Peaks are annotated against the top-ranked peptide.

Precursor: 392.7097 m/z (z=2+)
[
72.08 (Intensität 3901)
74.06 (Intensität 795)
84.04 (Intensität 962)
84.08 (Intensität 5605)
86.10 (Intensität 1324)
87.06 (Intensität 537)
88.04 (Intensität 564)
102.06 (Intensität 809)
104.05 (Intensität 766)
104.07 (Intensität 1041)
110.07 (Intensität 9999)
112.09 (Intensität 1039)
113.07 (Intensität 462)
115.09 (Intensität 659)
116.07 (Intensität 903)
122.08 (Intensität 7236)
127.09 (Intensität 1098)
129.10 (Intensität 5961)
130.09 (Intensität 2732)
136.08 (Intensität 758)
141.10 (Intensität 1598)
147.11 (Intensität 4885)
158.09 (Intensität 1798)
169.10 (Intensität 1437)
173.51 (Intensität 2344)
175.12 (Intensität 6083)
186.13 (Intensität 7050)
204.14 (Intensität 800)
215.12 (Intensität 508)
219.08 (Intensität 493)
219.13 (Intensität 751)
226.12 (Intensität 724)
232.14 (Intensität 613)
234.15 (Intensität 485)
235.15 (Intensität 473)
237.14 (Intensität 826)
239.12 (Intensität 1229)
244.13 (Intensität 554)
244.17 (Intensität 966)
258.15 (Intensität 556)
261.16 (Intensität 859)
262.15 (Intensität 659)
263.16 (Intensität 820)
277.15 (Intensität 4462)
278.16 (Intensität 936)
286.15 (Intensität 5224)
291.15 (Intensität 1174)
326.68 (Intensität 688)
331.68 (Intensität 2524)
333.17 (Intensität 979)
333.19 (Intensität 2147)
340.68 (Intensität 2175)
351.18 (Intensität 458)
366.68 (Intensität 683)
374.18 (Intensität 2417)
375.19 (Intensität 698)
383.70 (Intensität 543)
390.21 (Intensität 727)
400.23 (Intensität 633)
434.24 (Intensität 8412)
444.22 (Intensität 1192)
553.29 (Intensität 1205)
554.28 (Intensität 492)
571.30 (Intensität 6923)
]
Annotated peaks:
110.07	immonium H
434.24	y4
186.13	a2
571.30	y5
175.12	y1
286.15	y5++
277.15	y5-H2O++
72.08	immonium V
333.19	y3
158.09	y1-NH3
239.12	int. HT
553.29	y5-H2O
112.09	immonium R-NH3
333.17	b3-H2O
237.14	int. VH
74.06	immonium T
326.68	y6-H2O++
232.14	y2
383.70	prec-H2O++
87.06	a1
215.12	y2-NH3
554.28	y5-NH3
351.18	b3
Putative IDs:
- NVHTTGR [near certain, 99%]
Mods: none
Molecular formula: C31H53N13O11
Intensity explained: 51%
Backbone bonds with an ion: 5 of 6
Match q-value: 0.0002
Species: Saccharomyces cerevisiae
Order not fixed by the main ion series: N1-V2

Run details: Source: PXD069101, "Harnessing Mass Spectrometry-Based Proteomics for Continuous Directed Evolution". The sample comes from Saccharomyces cerevisiae. Recorded for this sample: method: nano C18 LC, Orbitrap Fusion DDA, label-free. Peptides were generated by digestion with trypsin. Fragmentation was carried out by HCD.